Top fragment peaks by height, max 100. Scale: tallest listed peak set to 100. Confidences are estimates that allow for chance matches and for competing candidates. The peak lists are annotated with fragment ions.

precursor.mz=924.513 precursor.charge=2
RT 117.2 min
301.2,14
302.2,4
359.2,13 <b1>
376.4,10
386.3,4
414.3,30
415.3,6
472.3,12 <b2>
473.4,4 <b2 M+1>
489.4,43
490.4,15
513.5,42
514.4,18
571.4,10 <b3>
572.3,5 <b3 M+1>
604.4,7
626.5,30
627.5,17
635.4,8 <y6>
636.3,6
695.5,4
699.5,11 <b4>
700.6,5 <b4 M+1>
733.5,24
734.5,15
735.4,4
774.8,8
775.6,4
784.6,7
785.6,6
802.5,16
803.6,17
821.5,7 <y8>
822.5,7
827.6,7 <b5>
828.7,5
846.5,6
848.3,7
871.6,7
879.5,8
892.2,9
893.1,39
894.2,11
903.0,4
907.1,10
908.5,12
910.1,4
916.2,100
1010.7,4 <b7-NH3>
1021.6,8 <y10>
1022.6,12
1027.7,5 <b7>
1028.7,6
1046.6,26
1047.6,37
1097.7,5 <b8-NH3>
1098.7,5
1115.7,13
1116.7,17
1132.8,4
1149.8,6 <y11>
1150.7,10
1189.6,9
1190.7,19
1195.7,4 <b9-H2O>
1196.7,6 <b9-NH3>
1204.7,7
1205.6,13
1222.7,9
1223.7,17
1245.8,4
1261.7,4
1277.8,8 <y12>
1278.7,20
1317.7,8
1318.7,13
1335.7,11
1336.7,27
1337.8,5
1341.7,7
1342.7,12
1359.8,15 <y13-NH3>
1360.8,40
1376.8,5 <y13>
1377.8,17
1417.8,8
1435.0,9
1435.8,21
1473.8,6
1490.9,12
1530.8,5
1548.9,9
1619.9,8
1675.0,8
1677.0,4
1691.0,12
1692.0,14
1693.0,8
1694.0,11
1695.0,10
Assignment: [TMT6plex]-EIVQQSLSVGNFAAR, 99%
Modified residues: a TMT 6/10/11-plex tag on the N-terminus | Calculated monoisotopic mass: 1847.0104 Da | Explained intensity: 12% | Bonds covered: 7 of 14 | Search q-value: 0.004 | Protein match: BEN domain-containing protein 3 (BEND3, Q5T5X7) | Measured neutral mass: 1847.011 Da | Order taken from the database: S6-L7, S8-V9, G10-R15

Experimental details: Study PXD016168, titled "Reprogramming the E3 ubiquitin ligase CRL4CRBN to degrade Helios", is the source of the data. In terms of species, the sample is from Homo sapiens. The sample: run type: fraction series; strain: Jurkat; material: cells; health: T-cell acute lymphoblastic leukemia cell line; time: 4 hours; tmt channels: vehicle (DMSO) x3, ALV1 1 µM, ALV2 1 µM; fraction: 16. Proteolytic enzyme: trypsin. Fragment spectra were generated by CID and measured on Orbitrap Fusion Lumos. MS2 resolution: low (0.5 m/z tolerance).